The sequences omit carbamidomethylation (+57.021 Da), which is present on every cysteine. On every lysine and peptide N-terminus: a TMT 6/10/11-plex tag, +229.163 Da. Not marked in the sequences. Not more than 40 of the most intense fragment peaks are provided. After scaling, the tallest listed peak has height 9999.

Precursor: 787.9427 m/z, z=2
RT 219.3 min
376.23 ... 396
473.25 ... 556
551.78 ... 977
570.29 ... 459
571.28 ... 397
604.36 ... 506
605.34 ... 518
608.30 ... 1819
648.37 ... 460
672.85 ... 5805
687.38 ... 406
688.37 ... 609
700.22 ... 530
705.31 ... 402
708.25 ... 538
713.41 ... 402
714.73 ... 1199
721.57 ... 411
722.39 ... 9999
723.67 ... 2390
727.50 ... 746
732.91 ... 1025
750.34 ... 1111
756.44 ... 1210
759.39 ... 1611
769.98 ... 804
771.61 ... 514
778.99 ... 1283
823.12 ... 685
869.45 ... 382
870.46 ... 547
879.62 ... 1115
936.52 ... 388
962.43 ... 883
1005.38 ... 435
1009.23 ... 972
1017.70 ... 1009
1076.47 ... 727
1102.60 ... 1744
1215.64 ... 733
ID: SIQESTGGIIEVL (confidence 90%)
Mods: only the fixed ones; Formula: C66[13C]4H120N15[15N]O24; Share of listed intensity explained: 17%; Bonds covered: 5 of 12; From protein: Peroxisomal multifunctional enzyme type 2 (Hsd17b4, P97852); Protein positions: 287-299; Protein's organism: Rattus norvegicus; Residues the ladder does not order: S1-Q3, S5-T6, G7-I9, E11-L13
Fragment ions:
473.25  y4+
687.38  b4+
700.22  y7+
756.44  b5-H2O+
778.99  prec-H2O++
870.46  y9-H2O+
1017.70  y10+
1102.60  b9+
1215.64  b10+

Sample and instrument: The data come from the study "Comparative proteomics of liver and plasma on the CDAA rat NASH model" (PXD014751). Sample: Rattus norvegicus. Recorded for this sample: strain: Han Wistar (RjHan:WI); time: 12 weeks on diet; diet: CDAA and CSAA animals mixed in one TMT plex. Proteins were digested with trypsin. Peptides were fragmented with CID and the spectra were recorded on Orbitrap Fusion Lumos. Low-resolution MS/MS; allow 0.5 m/z on fragment masses.